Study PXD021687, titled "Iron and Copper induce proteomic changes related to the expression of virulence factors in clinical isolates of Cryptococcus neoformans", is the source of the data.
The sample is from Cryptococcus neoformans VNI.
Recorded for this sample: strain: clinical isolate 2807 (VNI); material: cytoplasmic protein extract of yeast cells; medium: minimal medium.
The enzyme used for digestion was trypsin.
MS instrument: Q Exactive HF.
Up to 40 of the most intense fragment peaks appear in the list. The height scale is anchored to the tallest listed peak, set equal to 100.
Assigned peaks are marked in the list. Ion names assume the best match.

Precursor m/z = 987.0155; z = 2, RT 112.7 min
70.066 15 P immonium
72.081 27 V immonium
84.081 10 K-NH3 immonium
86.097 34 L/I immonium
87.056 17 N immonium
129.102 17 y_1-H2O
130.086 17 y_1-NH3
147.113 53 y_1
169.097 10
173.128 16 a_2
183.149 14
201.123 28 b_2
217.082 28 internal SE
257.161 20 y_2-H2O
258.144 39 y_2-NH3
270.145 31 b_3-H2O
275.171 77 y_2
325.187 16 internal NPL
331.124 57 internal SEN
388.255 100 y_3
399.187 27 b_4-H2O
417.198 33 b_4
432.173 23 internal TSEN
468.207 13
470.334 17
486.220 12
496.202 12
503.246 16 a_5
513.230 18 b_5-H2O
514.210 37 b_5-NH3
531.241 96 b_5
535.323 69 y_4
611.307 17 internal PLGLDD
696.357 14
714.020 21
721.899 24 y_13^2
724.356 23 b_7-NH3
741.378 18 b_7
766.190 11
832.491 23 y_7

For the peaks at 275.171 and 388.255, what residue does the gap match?
Gap: 113.084 | Match: leucine or isoleucine (L/I) | Residue mass: 113.084

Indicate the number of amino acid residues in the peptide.
Residue count: 18.

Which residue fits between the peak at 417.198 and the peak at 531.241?
The separation is 114.043, consistent with asparagine (N) at residue mass 114.043.

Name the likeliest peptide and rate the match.
- VTSENPLGLDDPSLFIQK - 99%

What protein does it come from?
succinate-semialdehyde dehydrogenase [NAD(P)(+)] (CNAG_01027, J9VTS1), residues 67 to 84.